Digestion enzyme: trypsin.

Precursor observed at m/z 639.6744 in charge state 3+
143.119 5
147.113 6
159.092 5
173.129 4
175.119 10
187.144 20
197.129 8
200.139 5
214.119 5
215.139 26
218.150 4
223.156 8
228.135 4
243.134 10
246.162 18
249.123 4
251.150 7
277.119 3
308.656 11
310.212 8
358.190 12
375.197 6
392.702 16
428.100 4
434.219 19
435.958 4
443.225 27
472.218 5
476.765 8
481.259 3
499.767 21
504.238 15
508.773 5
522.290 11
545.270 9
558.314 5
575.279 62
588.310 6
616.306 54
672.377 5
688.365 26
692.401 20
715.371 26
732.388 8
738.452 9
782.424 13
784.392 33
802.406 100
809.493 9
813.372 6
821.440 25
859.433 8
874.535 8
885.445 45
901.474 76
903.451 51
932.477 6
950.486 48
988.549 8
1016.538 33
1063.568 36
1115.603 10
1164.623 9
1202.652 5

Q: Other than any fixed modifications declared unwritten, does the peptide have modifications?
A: Negative.

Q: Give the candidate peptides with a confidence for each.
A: RTESAAVSTIVNLAEEAR, high, 99%

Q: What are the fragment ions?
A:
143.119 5 unknown
147.113 6 unknown
159.092 5 unknown
173.129 4 unknown
175.119 10 y1
187.144 20 internal-TI-CO
197.129 8 internal-TI-H2O
200.139 5 internal-NL-CO
214.119 5 internal-VN
215.139 26 internal-TI
218.150 4 unknown
223.156 8 unknown
228.135 4 internal-NL
243.134 10 unknown
246.162 18 unknown
249.123 4 unknown
251.150 7 unknown
277.119 3 unknown
308.656 11 b6 2+
310.212 8 unknown
358.190 12 b7 2+
375.197 6 y3
392.702 16 b8-H2O 2+
428.100 4 unknown
434.219 19 unknown
435.958 4 unknown
443.225 27 b9-H2O 2+
472.218 5 unknown
476.765 8 unknown
481.259 3 unknown
499.767 21 b10-H2O 2+
504.238 15 y4
508.773 5 b10 2+
522.290 11 unknown
545.270 9 b5
558.314 5 b11 2+
575.279 62 y5
588.310 6 a6
616.306 54 b6
672.377 5 unknown
688.365 26 y6
692.401 20 unknown
715.371 26 b7
732.388 8 unknown
738.452 9 unknown
782.424 13 unknown
784.392 33 b8-H2O
802.406 100 b8
809.493 9 unknown
813.372 6 unknown
821.440 25 unknown
859.433 8 unknown
874.535 8 unknown
885.445 45 b9-H2O
901.474 76 y8
903.451 51 b9
932.477 6 unknown
950.486 48 unknown
988.549 8 a10
1016.538 33 b10
1063.568 36 unknown
1115.603 10 b11
1164.623 9 unknown
1202.652 5 y11

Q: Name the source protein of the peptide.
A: Mitochondrial adenine nucleotide transporter ADNT1 (ADNT1, O04619), residues 8 to 25; it is shared, with other genes numbering 1.

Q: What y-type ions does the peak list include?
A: y1, y3, y4, y5, y6, y8 and y11.

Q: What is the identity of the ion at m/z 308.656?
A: What appears at m/z 308.656 is b6 2+, namely the first 6 residues (RTESAA), charge 2+.